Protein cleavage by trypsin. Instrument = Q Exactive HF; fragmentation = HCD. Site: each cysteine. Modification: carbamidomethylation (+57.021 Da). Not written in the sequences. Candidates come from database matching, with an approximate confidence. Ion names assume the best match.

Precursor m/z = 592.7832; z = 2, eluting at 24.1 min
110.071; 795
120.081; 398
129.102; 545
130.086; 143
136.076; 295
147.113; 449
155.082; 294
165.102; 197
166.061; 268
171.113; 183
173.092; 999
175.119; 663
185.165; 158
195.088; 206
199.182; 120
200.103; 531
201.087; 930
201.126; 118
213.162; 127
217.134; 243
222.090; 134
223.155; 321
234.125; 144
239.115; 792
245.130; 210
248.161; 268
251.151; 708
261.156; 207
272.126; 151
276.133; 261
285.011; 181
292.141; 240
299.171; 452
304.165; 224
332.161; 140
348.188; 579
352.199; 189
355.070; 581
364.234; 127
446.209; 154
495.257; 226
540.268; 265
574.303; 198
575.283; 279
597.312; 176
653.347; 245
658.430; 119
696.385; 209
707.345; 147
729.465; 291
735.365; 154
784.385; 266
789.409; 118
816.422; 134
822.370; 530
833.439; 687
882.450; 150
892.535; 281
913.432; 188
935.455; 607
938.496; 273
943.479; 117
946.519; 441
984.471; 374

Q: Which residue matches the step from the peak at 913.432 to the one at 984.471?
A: The interval measures 71.039 and matches alanine (A), residue mass 71.037.

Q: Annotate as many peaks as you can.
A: 147.113 y(1) +K | 248.161 y(2) +T | 540.268 y(4) +YQ[Deamidated] | 653.347 y(5) +L | 784.385 y(6) +M | 913.432 y(7) +E | 984.471 y(8) +A | 201.087 b(2) +AE | 272.126 b(3) +A | 129.102 y(1)-H2O | 130.086 y(1)-NH3 | 173.092 a(2) | 136.076 immonium Y

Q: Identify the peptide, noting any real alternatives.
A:
* AEAEMLYQ[Deamidated]TK, 98%

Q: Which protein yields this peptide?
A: Keratin, type II cytoskeletal 78 (KRT78, A6QNX5), residues 292 to 301.